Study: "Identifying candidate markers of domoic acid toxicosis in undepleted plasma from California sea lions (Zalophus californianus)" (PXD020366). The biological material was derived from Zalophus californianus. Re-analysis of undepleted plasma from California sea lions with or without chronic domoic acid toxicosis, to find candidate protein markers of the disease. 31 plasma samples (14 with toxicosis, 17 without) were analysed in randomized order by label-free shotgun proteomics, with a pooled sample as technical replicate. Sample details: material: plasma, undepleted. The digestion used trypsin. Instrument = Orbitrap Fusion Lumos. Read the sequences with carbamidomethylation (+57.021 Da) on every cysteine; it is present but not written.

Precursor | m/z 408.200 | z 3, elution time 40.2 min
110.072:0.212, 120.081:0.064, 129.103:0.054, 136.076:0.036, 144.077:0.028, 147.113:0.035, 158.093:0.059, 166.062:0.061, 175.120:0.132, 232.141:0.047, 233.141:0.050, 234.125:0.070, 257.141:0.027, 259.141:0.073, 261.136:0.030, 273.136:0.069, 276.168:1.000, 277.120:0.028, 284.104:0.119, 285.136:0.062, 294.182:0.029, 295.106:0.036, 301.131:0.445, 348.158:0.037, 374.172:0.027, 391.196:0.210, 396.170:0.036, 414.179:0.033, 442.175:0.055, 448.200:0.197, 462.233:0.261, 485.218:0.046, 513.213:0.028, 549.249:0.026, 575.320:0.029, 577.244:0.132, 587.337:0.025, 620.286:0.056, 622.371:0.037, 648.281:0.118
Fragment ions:
y1: 175.120
y2: 276.168
y3: 391.196
y4: 462.233
y5: 575.320
b2: 301.131
b3: 448.200
b4: 577.244
b5: 648.281
y1-NH3: 158.093
y2-NH3: 259.141
y3-NH3: 374.172
a2: 273.136
a4: 549.249
a5: 620.286
internal-HF-CO: 257.141
internal-FE: 277.120
internal-HF: 285.136
internal-FEA: 348.158
internal-HFE-H2O: 396.170
internal-HFE: 414.179
internal-HFEA: 485.218
imm(H): 110.072
imm(F): 120.081
imm(Y): 136.076
Ranking:
  YHFEALADTR (very high)
Modifications: none
Calculated monoisotopic mass: 1221.5778 Da
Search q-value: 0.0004
From protein: Complement component C8 alpha chain isoform X1 (C8A, A0A6J2BC92)
Protein's organism: Zalophus californianus